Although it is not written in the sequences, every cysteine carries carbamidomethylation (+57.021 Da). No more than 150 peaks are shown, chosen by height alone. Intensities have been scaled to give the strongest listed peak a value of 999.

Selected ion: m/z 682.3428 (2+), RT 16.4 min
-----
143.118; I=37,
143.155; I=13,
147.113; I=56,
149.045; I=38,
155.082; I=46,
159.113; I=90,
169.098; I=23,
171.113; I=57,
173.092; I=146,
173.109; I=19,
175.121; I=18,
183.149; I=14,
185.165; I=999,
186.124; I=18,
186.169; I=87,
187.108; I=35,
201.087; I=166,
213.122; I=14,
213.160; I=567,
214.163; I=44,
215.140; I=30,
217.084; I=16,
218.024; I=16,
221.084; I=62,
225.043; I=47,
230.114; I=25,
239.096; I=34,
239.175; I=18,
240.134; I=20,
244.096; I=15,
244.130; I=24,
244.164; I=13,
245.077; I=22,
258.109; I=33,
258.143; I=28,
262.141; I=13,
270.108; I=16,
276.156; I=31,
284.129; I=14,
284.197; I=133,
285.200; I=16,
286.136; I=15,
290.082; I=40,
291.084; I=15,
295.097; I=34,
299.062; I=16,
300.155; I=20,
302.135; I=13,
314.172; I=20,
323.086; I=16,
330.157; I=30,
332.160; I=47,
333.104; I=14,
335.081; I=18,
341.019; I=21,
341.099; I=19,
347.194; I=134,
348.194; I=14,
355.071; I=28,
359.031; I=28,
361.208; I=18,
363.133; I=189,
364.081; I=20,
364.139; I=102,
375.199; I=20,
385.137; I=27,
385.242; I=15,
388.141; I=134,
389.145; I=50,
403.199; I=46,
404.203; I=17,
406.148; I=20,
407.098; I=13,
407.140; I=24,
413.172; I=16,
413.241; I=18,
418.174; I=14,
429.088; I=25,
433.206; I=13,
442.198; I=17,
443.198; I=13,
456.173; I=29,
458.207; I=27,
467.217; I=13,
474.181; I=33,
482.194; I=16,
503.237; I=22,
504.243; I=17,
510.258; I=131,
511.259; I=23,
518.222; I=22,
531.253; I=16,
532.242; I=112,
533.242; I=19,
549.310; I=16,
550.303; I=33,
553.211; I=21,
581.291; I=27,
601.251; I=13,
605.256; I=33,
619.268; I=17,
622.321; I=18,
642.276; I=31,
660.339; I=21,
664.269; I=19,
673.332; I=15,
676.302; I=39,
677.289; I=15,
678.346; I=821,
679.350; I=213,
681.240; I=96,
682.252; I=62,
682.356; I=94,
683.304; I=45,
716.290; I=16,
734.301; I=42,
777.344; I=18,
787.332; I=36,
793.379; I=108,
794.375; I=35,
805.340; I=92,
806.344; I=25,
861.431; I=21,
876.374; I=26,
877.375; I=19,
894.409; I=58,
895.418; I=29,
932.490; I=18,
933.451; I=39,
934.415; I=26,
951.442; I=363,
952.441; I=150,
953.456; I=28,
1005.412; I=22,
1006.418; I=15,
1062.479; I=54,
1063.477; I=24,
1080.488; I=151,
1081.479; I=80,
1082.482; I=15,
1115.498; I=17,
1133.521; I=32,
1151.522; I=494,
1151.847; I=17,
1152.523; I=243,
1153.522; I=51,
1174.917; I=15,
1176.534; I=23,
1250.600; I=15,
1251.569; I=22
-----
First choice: LVAEGTDPAYAEK
Match confidence: 0.99
Modified residues: none | Chemical formula: C60H94N14O22 | Precursor mass error: +3.2 ppm | Intensity explained: 65% | Bond coverage: 11 of 12 | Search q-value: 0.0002 | Neutral mass: 1362.671 Da
Fragment assignments: 143.118 [internal-VA-CO], 147.113 [y1], 169.098 [internal-PA], 171.113 [internal-VA], 173.092 [internal-AE-CO], 185.165 [a2], 186.169 [a2 iso1], 201.087 [internal-AE], 213.160 [b2], 214.163 [b2 iso1], 217.084 [internal-TD], 258.109 [internal-AEG], 258.143 [y2-H2O], 276.156 [y2], 284.197 [b3], 285.200 [b3 iso1], 300.155 [internal-VAE], 332.160 [internal-PAY], 347.194 [y3], 348.194 [y3 iso1], 403.199 [internal-PAYA], 404.203 [internal-PAYA iso1], 413.241 [b4], 467.217 [y9-H2O++], 510.258 [y4], 511.259 [y4 iso1], 532.242 [internal-PAYAE], 533.242 [internal-PAYAE iso1], 581.291 [y5], 660.339 [y6-H2O], 673.332 [p-H2O++], 678.346 [y6], 679.350 [y6 iso1], 793.379 [y7], 794.375 [y7 iso1], 934.415 [y9-NH3], 951.442 [y9], 952.441 [y9 iso1], 1062.479 [y10-H2O], 1063.477 [y10-H2O iso1], 1080.488 [y10], 1133.521 [y11-H2O], 1151.522 [y11], 1152.523 [y11 iso1], 1153.522 [y11 iso2], 1250.600 [y12]
Another precursor seems to contribute: SVDEAANSDIVDK [z=2] - 187.108 [b2], 262.141 [y2], 302.135 [b3], 361.208 [y3], 861.431 [y8], 1176.534 [y11]

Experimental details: Proteins were digested with trypsin. Fragmentation by HCD; spectra measured on Orbitrap Exploris 240.